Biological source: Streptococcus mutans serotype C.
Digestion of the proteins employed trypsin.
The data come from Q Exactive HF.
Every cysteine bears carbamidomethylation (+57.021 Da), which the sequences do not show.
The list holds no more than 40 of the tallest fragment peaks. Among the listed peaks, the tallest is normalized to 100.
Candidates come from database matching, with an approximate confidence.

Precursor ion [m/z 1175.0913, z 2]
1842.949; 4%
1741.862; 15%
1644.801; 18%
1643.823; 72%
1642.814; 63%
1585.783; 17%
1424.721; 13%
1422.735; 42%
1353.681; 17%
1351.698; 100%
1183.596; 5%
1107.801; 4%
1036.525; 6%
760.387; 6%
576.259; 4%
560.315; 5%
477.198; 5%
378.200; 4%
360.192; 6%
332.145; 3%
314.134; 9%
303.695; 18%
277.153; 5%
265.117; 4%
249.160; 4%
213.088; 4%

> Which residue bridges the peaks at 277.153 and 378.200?
gap=101.047; residue=threonine (T); residue mass=101.048

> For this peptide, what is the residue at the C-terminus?
Arginine, symbol R.

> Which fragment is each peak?
y6+ (560.315); y8+ (760.387); y10+ (1036.525); y11+ (1183.596); y13+ (1351.698); y14+ (1422.735); y15+ (1585.783); y16+ (1642.814); y17+ (1741.862); y18+ (1842.949); b2+ (277.153); b3+ (378.200); b3-H2O+ (360.192); a2+ (249.160); YT internal (265.117); TET-H2O internal (314.134); TET internal (332.145); y16+ isotope (1643.823)

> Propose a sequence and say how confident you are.
IYTETVGYAPAFYIAEIAGGSR [very strong]

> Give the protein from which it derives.
Galactokinase (galK, P96993), residues 364 to 385.

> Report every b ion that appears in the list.
b2 and b3.

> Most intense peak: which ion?
m/z 1351.698 is assigned as y13+, that is, the last 13 residues (PAFYIAEIAGGSR), charge 1+.